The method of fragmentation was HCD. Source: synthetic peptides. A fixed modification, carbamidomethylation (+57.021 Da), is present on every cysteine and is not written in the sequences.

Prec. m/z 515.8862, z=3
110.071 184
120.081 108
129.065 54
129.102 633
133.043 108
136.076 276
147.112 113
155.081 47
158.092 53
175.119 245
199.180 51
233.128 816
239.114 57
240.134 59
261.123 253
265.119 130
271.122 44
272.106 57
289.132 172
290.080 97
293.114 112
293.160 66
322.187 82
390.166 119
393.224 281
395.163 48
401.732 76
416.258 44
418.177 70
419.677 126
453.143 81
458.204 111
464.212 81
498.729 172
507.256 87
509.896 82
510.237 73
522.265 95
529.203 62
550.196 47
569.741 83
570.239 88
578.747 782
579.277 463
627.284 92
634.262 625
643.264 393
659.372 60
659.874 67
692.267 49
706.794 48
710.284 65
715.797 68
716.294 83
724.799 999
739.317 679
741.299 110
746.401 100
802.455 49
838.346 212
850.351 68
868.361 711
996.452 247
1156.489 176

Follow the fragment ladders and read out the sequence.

Given a precursor m/z of 515.8862 and a charge of 3+, the neutral mass equals 1544.637 Da.

Reading from the C-terminal end, the y series starts at water plus a proton (19.018):
y1 175.119: +156.101 = R
y2 322.187: +147.068 = F
y3 393.224: +71.037 = A
y4 522.265: +129.041 = E
y6 739.317: +217.052 = tentatively C(+57.02) + G, order unknown
y7 868.361: +129.044 = E
y8 996.452: +128.091 = K
y9 1156.489: +160.037 = C(+57.02)
Gap from the last y ion to MH+: 389.16 = a gap of unknown composition

b series, read from the N-terminus, starting from a proton (1.007):
b2 261.123: +260.116 = tentatively L/I + M(+15.99), or P + Y, order unknown
b3 390.166: +129.043 = E
b4 550.196: +160.030 = C(+57.02)

So far the sequence reads <gap 260.116>ECKE<gap 217.052>EAFR, with masses in place of the unread parts.

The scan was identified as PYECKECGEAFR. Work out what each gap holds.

260.116 = PY (calculated 260.116)
217.052 = C(cam)G (calculated 217.052)
The whole peptide comes to 1544.639 Da, against 1544.637 measured.

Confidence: confident
Fragment ions: imm. F = 120.081, imm. C(cam) = 133.043, imm. Y = 136.076, y1-NH3 = 158.092, y1 = 175.119, a2 = 233.128, b2 = 261.123, int. YE-CO = 265.119, int. CK = 289.132, int. EC = 290.080, int. YE = 293.114, y2 = 322.187, b3 = 390.166, y3 = 393.224, b6-H2O++ = 395.163, int. ECK = 418.177, int. YEC = 453.143, y8++ = 498.729, y4 = 522.265, b4 = 550.196, y9-H2O++ = 569.741, y9-NH3++ = 570.239, y9++ = 578.747, y10-H2O++ = 634.262, y10++ = 643.264, y11-H2O++ = 715.797, y11-NH3++ = 716.294, y11++ = 724.799, y6 = 739.317, y7-H2O = 850.351, y7 = 868.361, y8 = 996.452, y9 = 1156.489